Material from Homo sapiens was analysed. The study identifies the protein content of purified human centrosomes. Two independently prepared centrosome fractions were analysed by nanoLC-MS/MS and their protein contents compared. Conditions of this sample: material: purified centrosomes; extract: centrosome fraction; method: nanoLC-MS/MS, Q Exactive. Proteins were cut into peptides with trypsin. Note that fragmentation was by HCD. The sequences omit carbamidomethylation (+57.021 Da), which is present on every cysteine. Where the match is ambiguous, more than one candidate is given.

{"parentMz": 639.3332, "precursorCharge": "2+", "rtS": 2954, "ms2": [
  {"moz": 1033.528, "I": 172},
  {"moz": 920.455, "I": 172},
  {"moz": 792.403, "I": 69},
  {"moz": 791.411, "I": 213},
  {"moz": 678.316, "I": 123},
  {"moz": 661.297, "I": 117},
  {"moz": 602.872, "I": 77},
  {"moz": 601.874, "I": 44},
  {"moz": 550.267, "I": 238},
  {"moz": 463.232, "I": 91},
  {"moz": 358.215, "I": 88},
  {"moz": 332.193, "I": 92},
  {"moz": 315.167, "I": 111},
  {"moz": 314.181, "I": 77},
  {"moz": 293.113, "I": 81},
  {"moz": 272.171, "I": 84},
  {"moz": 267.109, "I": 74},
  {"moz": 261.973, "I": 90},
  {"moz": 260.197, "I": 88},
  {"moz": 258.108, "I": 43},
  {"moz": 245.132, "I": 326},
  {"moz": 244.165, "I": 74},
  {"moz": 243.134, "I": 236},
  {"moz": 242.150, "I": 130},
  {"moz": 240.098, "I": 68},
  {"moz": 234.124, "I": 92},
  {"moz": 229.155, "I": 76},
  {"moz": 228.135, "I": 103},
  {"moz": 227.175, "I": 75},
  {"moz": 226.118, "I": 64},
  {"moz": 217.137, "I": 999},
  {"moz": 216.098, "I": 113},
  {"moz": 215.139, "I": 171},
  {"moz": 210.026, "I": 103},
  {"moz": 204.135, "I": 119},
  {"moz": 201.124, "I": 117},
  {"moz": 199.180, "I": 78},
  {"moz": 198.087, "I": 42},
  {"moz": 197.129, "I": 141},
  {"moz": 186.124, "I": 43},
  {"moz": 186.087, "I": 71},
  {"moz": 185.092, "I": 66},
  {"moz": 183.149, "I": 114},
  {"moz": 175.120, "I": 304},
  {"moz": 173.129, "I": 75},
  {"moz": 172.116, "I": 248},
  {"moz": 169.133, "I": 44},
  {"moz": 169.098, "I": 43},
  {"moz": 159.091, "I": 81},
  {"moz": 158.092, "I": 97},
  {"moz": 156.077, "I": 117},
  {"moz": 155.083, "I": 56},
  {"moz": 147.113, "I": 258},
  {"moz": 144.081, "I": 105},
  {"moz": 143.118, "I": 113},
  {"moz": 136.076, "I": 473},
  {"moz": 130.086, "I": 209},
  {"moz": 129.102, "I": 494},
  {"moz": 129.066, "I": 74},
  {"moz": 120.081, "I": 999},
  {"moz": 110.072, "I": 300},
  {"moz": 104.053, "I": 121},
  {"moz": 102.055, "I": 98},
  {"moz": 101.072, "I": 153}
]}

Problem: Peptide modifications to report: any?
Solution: No modification to report.

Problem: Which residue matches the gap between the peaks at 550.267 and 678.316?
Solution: Between the peaks lies a gap of 128.049, matching glutamine (Q), for which the residue mass is 128.059.

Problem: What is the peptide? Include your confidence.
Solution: MILEIQSMQGK
Confidence: very strong

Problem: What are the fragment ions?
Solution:
101.072  immonium Q
102.055  immonium E
104.053  immonium M
129.102  y(1)-H2O
130.086  y(1)-NH3
147.113  y(1)
186.124  y(2)-H2O
204.135  y(2)
217.137  a(2)
245.132  b(2)
314.181  y(3)-H2O
315.167  y(3)-NH3
332.193  y(3)
358.215  b(3)
463.232  y(4)
550.267  y(5)
661.297  y(6)-NH3
678.316  y(6)
791.411  y(7)
920.455  y(8)
1033.528  y(9)

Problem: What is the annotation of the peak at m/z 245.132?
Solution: The peak at m/z 245.132 belongs to b(2), i.e. the first 2 residues (MI), charge 1+.

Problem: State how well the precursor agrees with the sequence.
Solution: The deviation from the calculated m/z of 639.3332 is -0.1 ppm.

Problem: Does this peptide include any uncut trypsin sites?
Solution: Zero.

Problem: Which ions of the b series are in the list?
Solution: b2 and b3.